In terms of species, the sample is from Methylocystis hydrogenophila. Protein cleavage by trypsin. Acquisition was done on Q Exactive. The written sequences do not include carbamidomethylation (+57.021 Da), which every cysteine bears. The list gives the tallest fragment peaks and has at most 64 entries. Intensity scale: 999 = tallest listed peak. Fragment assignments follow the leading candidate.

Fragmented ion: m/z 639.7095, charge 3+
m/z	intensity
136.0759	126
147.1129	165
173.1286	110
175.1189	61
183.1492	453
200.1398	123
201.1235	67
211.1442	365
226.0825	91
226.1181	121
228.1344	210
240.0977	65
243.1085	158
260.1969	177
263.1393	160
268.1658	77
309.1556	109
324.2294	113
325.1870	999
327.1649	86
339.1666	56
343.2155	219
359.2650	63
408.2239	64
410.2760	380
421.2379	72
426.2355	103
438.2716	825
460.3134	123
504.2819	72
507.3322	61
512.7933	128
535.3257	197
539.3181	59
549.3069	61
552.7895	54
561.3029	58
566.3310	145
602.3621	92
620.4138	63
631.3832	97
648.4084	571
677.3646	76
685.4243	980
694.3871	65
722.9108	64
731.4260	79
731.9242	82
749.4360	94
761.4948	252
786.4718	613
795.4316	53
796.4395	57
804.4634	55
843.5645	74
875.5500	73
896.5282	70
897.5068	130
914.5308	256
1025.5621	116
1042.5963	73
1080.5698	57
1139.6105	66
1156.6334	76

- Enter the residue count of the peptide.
  17 residues in total.

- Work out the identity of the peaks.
  147.11	y1 +K
260.20	y2 +L
359.27	y3 +V
460.31	y4 +T
685.42	y6 +PQ
343.22	y6++
786.47	y7 +T
914.53	y8 +Q
1042.60	y9 +Q
1156.63	y10 +N
211.14	b2 +PI
325.19	b3 +N
438.27	b4 +I
535.33	b5 +P
648.41	b6 +L
761.49	b7 +L
896.53	y8-H2O
897.51	y8-NH3
1025.56	y9-NH3
512.79	y9-H2O++
1139.61	y10-NH3
731.43	y13-H2O++
731.92	y13-NH3++
631.38	b6-NH3
183.15	a2
410.28	a4
507.33	a5
620.41	a6
173.13	internal TV-CO
200.14	internal IN-CO
201.12	internal TV
226.12	internal PQ
228.13	internal IN
243.11	internal NQ
309.16	internal QTP-H2O
324.23	internal IPL
327.16	internal QTP
426.24	internal PQTV
539.32	internal PQTVL
566.33	internal PLLNQ
694.39	internal PLLNQQ

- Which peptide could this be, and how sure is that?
  PINIPLLNQQTPQTVLK (99%)